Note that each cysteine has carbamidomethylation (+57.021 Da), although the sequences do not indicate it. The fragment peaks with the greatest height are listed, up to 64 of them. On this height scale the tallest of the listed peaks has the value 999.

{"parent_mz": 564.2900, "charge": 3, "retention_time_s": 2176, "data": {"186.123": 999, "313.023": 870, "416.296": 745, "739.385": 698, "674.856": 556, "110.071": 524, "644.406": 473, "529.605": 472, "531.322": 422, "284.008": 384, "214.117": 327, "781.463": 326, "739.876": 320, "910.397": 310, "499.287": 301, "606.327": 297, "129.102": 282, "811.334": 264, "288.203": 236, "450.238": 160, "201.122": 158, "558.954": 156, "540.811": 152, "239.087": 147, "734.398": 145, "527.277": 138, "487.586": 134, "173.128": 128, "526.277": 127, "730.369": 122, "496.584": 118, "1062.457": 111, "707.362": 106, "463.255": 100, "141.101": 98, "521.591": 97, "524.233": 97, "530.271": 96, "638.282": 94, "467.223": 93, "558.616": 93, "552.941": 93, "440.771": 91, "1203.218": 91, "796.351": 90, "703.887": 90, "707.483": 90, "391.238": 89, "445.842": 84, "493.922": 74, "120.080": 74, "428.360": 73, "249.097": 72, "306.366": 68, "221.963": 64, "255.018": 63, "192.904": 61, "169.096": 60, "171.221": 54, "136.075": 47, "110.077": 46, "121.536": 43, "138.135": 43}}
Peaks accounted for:
416.296: y3 +IRK
531.322: y4 +D
644.406: y5 +I
781.463: y6 +H
391.238: y6 2+
440.771: y7 2+ +V
540.811: y9 2+ +AE
606.327: y10 2+ +M
674.856: y11 2+ +H
450.238: y11 3+
739.385: y12 2+ +E
526.277: y13 3+ +V
214.117: b2 +NV
811.334: b7
910.397: b8 +V
524.233: b9 2+ +H
638.282: b11 2+ +ID
129.102: y1-H2O
730.369: y12-H2O 2+
186.123: a2
558.616: prec-NH3 3+
110.071: immonium H
558.954: prec-NH3 3+ 13C
First choice: NVEHMAEVHIDIRK, probability 0.90
PTMs: none; Formula: C72H119N23O22S; Share of listed intensity explained: 57%; Order not fixed by the main ion series: A6-E7, I12-K14

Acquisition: Sample origin: Homo sapiens. The digest was prepared with trypsin. How were the ions fragmented? By HCD.